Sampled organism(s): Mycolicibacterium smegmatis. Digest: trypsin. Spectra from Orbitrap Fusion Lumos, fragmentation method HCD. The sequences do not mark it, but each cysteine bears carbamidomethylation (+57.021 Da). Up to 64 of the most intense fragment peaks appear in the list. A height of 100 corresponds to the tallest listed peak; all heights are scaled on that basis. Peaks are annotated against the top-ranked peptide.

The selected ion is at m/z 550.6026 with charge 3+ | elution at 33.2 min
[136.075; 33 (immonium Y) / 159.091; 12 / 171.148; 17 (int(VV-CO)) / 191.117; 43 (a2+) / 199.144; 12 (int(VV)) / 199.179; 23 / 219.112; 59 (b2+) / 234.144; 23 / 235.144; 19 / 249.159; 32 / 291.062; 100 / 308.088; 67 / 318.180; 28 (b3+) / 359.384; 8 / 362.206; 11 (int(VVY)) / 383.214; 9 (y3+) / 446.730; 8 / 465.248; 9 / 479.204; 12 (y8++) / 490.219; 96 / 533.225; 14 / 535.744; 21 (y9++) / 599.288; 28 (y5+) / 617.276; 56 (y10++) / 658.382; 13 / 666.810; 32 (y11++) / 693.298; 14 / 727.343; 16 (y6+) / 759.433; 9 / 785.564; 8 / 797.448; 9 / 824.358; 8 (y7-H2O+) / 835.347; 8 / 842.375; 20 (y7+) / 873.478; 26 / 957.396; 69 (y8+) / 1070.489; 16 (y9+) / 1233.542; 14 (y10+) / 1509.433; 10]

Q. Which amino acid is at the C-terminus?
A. Residue: arginine (R).

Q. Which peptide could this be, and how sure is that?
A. FAVVYIDDQSEHAR
Confidence: 99%

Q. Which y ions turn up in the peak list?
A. y3, y5, y6, y7, y8, y9, y10 and y11.

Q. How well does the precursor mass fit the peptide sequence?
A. Compared with the calculated m/z (550.6021), the error amounts to +0.9 ppm.

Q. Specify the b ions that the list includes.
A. b2 and b3.